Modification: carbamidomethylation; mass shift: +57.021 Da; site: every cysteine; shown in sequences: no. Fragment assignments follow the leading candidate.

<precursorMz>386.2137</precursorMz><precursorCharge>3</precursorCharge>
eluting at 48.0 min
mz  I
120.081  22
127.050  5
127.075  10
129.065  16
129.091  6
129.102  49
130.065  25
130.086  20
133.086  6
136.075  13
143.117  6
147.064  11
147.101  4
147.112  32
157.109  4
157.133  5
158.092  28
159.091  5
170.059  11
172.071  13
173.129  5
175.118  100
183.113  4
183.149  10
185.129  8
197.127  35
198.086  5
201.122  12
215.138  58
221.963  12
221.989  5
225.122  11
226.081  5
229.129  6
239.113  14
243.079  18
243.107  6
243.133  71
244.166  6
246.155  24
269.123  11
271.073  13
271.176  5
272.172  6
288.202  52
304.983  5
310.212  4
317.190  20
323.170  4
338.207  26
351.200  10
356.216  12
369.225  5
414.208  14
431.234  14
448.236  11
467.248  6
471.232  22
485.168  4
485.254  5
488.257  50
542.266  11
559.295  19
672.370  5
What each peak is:
175.118  y1+
246.155  y2+
317.190  y3+
431.234  y4+
488.257  y5+
559.295  y6+
672.370  y7+
243.133  b2+
356.216  b3+
485.254  b4+
157.109  y1-H2O+
158.092  y1-NH3+
229.129  y2-NH3+
414.208  y4-NH3+
471.232  y5-NH3+
542.266  y6-NH3+
225.122  b2-H2O+
338.207  b3-H2O+
467.248  b4-H2O+
215.138  a2+
129.065  int(AG)
157.133  int(LA-CO)
172.071  int(GN)
185.129  int(LA)
243.107  int(AGN)
Peptide: EILELAGNAAR
Conf.: secure, 99%
Formula: C49H85N15O17
Calculated mass: 1155.6248 Da
Precursor mass error: -4.8 ppm
Share of listed intensity explained: 53%
Backbone bonds with an ion: 9 of 10
Specificity: one end was not made by the enzyme

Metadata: The biological material was derived from Mus musculus. Enzyme: trypsin. How were the spectra acquired? On Q Exactive HF, using HCD.